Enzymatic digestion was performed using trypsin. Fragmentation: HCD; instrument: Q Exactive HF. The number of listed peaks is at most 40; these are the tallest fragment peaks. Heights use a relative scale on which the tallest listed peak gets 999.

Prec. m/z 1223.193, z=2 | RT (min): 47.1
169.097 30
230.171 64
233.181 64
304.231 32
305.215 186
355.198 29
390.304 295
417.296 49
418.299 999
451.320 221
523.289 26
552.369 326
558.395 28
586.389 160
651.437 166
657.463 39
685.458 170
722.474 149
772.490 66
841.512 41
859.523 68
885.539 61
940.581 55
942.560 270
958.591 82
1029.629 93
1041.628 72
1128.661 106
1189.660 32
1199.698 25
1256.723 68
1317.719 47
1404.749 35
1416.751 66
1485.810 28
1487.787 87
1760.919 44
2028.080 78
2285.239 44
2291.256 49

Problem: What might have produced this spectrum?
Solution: (tmtpro)-LPAVSSVAC(cam)GASVGYAVTK(tmtpro) (99%)

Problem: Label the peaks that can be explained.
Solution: [(169.097, "int(PA)"), (305.215, "cleaved tag"), (355.198, "int(PAVS)"), (390.304, "a1"), (418.299, "b1"), (451.320, "y1"), (552.369, "y2"), (558.395, "a3"), (586.389, "b3"), (651.437, "y3"), (657.463, "a4"), (685.458, "b4"), (722.474, "y4"), (772.490, "b5"), (841.512, "b6-H2O"), (859.523, "b6"), (885.539, "y5"), (940.581, "b7-H2O"), (942.560, "y6"), (958.591, "b7"), (1029.629, "b8"), (1041.628, "y7"), (1128.661, "y8"), (1189.660, "b9"), (1199.698, "y9"), (1256.723, "y10"), (1317.719, "b11"), (1404.749, "b12"), (1416.751, "y11"), (1485.810, "b13-H2O"), (1487.787, "y12"), (1760.919, "y15"), (2028.080, "y18")]